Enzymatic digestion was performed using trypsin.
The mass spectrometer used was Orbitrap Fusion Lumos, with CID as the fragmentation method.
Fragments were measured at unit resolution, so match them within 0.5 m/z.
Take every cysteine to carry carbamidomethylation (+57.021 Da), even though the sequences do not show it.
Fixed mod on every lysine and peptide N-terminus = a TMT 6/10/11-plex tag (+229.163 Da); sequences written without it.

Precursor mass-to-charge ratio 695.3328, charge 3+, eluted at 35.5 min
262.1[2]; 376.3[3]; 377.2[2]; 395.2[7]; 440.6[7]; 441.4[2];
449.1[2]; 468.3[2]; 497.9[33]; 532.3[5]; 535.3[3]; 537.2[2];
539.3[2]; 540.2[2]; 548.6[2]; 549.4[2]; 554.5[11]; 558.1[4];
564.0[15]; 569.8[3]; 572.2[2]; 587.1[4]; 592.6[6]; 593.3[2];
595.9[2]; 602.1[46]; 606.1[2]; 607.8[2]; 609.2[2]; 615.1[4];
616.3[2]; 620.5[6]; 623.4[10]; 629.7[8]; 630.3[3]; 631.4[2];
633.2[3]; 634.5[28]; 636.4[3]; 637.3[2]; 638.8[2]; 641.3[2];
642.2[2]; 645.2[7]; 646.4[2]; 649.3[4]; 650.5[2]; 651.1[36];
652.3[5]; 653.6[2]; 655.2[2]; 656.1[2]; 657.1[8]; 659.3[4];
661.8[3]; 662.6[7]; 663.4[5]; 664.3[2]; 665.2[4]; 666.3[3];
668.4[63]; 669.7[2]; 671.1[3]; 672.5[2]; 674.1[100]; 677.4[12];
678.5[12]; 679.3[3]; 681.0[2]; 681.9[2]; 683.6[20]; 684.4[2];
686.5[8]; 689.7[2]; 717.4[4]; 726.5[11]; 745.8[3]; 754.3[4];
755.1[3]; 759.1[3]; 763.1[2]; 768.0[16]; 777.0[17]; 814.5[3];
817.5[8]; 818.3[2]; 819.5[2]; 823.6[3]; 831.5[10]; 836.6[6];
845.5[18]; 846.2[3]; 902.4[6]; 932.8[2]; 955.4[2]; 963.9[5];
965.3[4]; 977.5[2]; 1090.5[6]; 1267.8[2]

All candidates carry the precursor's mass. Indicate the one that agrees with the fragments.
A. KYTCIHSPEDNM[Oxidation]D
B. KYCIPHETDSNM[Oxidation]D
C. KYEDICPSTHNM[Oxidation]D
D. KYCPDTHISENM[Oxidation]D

It is C, KYEDICPSTHNM[Oxidation]D. How many b and y ions does each candidate match? 8 for A, 6 for B, 16 for C and 6 for D.

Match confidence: confident
Assigned peaks:
- 395.2: y3
- 532.3: y4
- 633.2: y5
- 817.5: y7
- 497.9: b4^2+
- 554.5: b5^2+
- 1267.8: b6
- 634.5: b6^2+
- 726.5: b8^2+
- 777.0: b9^2+
- 845.5: b10^2+
- 564.0: b10^3+
- 902.4: b11^2+
- 602.1: b11^3+
- 651.1: b12^3+
- 674.1: b7-H2O^2+
- 768.0: b9-H2O^2+
- 818.3: y7 iso1